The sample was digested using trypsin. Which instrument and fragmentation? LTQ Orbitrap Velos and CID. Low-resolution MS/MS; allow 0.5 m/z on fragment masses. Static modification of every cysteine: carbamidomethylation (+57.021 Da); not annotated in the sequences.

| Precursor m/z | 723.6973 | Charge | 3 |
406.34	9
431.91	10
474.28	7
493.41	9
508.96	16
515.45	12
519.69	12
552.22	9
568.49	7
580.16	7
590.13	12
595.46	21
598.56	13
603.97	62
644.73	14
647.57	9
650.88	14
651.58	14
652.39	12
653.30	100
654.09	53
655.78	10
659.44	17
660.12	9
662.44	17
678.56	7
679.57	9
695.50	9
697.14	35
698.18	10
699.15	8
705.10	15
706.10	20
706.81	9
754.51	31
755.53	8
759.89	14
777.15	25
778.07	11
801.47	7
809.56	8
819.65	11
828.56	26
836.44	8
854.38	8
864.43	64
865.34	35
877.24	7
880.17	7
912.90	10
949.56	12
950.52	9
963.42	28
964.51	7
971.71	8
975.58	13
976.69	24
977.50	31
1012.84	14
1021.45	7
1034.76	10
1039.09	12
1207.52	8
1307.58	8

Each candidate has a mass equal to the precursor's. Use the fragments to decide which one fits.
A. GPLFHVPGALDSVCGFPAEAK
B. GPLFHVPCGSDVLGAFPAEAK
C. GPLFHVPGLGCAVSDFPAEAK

(C)
Looking at matched b and y ions, we get 9 for A, 8 for B and 17 for C.

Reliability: high, 99%
Ion assignments: 653.30 -> b13^2+; 864.43 -> y8; 603.97 -> b12^2+; 865.34 -> y8 iso1; 697.14 -> b14^2+; 754.51 -> b15^2+; 963.42 -> y9; 976.69 -> b19^2+; 662.44 -> y6; 759.89 -> y15^2+; 651.58 -> b6; 975.58 -> b10; 515.45 -> y5; 552.22 -> b5; 809.56 -> y16^2+; 964.51 -> y9 iso1; 568.49 -> b11^2+